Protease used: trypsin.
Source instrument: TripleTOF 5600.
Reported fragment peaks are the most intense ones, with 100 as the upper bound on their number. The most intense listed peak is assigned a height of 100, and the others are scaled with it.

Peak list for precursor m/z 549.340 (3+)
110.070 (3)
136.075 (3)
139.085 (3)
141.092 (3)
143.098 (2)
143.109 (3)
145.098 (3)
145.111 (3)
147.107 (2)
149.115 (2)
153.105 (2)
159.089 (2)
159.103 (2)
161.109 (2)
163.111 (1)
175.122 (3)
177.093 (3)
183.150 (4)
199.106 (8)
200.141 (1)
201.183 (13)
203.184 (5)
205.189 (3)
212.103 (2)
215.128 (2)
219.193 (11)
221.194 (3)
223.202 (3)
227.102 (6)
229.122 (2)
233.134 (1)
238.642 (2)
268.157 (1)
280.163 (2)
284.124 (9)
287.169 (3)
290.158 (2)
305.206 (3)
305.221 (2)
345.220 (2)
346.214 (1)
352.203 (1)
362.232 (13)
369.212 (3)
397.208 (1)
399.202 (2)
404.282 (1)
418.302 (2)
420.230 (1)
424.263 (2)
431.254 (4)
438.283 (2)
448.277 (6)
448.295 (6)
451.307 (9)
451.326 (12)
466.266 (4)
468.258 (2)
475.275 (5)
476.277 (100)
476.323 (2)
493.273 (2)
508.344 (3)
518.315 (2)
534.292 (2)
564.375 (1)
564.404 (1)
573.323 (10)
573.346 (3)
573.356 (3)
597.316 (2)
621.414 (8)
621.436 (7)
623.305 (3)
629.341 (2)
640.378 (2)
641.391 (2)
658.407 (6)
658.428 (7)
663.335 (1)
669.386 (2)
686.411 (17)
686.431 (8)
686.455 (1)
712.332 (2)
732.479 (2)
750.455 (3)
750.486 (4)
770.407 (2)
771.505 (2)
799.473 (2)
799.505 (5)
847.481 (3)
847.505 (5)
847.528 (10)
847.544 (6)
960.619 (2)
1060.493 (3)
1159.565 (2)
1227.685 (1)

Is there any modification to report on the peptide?
Yes; an iTRAQ 8-plex tag on the N-terminus and an iTRAQ 8-plex tag on K10.

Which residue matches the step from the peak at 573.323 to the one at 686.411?
Gap 113.088: leucine or isoleucine (L/I), residue mass 113.084.

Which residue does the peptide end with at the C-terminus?
Residue: lysine (K).

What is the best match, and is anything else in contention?
[iTRAQ8plex]-GNPLLPEGLK[iTRAQ8plex]
Match confidence: near certain, 99%

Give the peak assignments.
199.106 → int PE-CO
212.103 → int NP
227.102 → int PE
284.124 → int PEG
362.232 → b1
397.208 → int LPEG
424.263 → y5++
448.277 → a2
451.326 → y1
476.277 → b2
564.404 → y2
573.323 → b3
621.414 → y3
669.386 → b4-NH3
686.411 → b4
750.455 → y4
771.505 → a5
799.505 → b5
847.528 → y5
960.619 → y6